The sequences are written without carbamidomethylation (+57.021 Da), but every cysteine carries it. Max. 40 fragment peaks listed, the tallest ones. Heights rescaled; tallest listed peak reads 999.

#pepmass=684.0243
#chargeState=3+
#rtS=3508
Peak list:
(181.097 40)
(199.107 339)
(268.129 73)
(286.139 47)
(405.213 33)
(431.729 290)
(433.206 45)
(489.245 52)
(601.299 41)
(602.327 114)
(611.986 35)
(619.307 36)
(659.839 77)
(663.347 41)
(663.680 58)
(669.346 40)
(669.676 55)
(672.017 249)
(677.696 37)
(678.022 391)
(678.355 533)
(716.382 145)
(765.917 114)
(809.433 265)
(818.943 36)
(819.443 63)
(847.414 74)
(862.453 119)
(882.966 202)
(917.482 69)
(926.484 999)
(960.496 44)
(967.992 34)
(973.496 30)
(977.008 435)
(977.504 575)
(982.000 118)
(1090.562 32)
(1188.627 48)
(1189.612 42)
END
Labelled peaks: y7 = 862.453, y7²⁺ = 431.729, y8²⁺ +D = 489.245, y9 +L = 1090.562, y10²⁺ +I = 602.327, y11²⁺ +D = 659.839, y12²⁺ +L = 716.382, y13²⁺ +V = 765.917, y14²⁺ +S = 809.433, y15²⁺ +F = 882.966, y16²⁺ +S = 926.484, y17²⁺ +T = 977.008, b2 +PT = 199.107, b3 +S = 286.139, b4 +F = 433.206, b6 +SV = 619.307, b8 +LD = 847.414, b9 +I = 960.496, y16-H2O²⁺ = 917.482, y17-H2O²⁺ = 967.992, b2-H2O = 181.097, b3-H2O = 268.129, b6-H2O = 601.299, a4 = 405.213, parent-H2O³⁺ = 678.022, parent-NH3³⁺ = 678.355, y17²⁺ iso1 = 977.504
Sequence: PTSFSVLDILDPNKFNSR
Chance of being right: 99%
PTMs: none
Chemical formula: C92H144N24O29
Error: -1.0 ppm
Share of listed intensity explained: 86%
Backbone bonds with an ion: 11 of 17
Observed mass: 2049.051 Da
Residues the ladder does not order: P12-R18

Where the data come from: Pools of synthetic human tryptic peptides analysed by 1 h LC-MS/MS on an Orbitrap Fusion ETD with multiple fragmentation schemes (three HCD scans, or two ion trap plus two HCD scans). Recorded for this sample: run type: standard. MS2 fragmentation method: HCD. Source: synthetic peptides.